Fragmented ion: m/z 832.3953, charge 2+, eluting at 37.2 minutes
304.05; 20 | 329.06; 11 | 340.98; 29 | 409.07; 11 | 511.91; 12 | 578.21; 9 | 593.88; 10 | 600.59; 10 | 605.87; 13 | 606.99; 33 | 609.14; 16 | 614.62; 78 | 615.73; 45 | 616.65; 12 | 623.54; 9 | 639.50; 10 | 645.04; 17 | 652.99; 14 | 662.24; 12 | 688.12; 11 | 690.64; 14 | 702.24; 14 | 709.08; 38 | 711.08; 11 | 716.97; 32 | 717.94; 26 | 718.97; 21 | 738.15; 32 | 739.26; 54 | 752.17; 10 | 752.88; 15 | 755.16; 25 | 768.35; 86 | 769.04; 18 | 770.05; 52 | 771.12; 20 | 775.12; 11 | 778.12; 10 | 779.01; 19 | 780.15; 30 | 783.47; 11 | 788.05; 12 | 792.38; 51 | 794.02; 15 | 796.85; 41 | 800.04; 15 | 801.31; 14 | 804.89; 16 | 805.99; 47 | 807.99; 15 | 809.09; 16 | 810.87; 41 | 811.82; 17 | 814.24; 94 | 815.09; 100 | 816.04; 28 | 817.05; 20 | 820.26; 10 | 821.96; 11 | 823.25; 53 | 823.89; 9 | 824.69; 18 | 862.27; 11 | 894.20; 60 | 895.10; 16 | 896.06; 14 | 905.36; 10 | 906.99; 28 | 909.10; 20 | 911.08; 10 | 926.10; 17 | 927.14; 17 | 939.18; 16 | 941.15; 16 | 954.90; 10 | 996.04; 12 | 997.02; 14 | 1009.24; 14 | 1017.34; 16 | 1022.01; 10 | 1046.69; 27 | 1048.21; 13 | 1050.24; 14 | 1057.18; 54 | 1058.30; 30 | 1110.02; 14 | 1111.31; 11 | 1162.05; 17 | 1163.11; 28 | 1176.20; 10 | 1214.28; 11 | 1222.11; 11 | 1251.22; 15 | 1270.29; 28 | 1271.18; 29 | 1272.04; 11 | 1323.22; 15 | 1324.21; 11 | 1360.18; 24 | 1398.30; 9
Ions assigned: 768.35 (y14^2) | 894.20 (y8) | 1057.18 (y9) | 823.25 (parent-H2O^2) | 770.05 (b8) | 606.99 (b7) | 738.15 (y6) | 1058.30 (y9 13C) | 1270.29 (y12) | 304.05 (y2) | 909.10 (b10-NH3) | 771.12 (b8 13C) | 926.10 (b10) | 895.10 (y8 13C) | 809.09 (b9-H2O) | 752.17 (b8-H2O) | 1398.30 (y13)
First choice: GAHQGGVYGVAFTDER (confidence 0.99)
Chemical formula: C72H106N22O24 | Theoretical neutral mass: 1662.7750 Da | Precursor mass error: +0.6 ppm | Matched intensity: 24% | Bond coverage: 7 of 15 | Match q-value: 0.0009 | Residues whose order the peaks leave open: G1-A2, G5-V7, G9-V10, A11-D14, E15-R16

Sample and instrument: Digested with trypsin. The method of fragmentation was CID. Fragment tolerance: 0.5 m/z.